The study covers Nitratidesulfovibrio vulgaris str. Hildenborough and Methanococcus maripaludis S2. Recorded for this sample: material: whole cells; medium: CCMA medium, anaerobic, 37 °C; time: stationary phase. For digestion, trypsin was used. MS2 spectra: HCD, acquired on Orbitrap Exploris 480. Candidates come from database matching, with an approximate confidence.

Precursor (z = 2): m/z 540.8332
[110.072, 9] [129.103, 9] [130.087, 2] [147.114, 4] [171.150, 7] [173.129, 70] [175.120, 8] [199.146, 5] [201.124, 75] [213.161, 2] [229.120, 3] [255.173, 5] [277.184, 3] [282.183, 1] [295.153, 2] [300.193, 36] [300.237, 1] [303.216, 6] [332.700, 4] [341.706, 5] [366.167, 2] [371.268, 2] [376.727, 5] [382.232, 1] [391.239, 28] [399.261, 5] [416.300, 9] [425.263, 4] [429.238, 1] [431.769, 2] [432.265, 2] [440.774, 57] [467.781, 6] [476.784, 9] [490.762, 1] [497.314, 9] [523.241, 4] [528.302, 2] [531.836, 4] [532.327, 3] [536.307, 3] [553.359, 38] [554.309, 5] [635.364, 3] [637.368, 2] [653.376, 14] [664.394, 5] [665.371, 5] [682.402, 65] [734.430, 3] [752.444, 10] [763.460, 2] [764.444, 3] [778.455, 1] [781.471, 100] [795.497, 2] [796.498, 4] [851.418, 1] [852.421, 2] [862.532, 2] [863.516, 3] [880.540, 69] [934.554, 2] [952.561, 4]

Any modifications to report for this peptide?
Modifications to report: none.

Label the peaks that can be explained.
y1 +K = 147.114, y2 +R = 303.216, y3 +L = 416.300, y4 +H = 553.359, y4 2+ = 277.184, y5 +E = 682.402, y5 2+ = 341.706, y6 +V = 781.471, y6 2+ = 391.239, y7 +V = 880.540, y7 2+ = 440.774, y8 2+ +L = 497.314, b2 +SL = 201.124, b3 +V = 300.193, b4 +V = 399.261, b5 +E = 528.302, b6 +H = 665.371, b7 +L = 778.455, b8 +R = 934.554, b8 2+ = 467.781, y1-H2O = 129.103, y1-NH3 = 130.087, y5-H2O = 664.394, y5-H2O 2+ = 332.700, y6-H2O = 763.460, y6-NH3 = 764.444, y6-H2O 2+ = 382.232, y7-H2O = 862.532, y7-NH3 = 863.516, y7-H2O 2+ = 431.769, y7-NH3 2+ = 432.265, b3-H2O = 282.183, a2 = 173.129, a4 = 371.268, a6 = 637.368, internal-VV-CO = 171.150, internal-VV = 199.146, internal-LV = 213.161, internal-VE = 229.120, Imm-H = 110.072

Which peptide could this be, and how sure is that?
#1 SLVVEHLRK	secure, 99%

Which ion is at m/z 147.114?
For m/z 147.114, the assignment is y1: the last residue (K), charge 1+.

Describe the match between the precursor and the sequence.
Calculated m/z 540.8298 implies an error of +6.2 ppm.

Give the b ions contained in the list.
b2, b3, b4, b5, b6, b7 and b8.